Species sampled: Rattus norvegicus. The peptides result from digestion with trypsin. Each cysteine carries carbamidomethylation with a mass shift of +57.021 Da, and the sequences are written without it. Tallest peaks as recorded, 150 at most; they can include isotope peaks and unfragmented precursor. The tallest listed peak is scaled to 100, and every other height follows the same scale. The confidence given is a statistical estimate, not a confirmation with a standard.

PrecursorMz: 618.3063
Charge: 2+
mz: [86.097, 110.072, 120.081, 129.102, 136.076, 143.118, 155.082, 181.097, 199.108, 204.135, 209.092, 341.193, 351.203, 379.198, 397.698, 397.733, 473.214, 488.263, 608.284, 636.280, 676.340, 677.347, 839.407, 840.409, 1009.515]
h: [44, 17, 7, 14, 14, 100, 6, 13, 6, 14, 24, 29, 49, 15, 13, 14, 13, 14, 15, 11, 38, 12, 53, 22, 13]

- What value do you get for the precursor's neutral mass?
  Result 1234.598 Da; calc: (m/z − 1.00728) × 2.

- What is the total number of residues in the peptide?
  11 residues long.

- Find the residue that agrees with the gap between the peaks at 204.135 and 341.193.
  They sit 137.058 apart, and that matches histidine (H) (residue mass 137.059).

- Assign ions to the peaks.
  86.097 imm(L/I), 110.072 imm(H), 120.081 imm(F), 129.102 y1-H2O, 136.076 imm(Y), 155.082 int PG, 199.108 a2, 204.135 y2, 209.092 b2-H2O, 341.193 y3, 379.198 b4-H2O, 473.214 int STFH, 488.263 y4, 676.340 y6, 677.347 y6 isotope, 839.407 y7, 840.409 y7 isotope, 1009.515 y9

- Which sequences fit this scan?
  EPGIYSTFHGK, 0.99

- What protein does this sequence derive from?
  Lipocalin 13 (Obp2a, A6JTA2), residues 91 to 101.

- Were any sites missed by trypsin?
  It has none.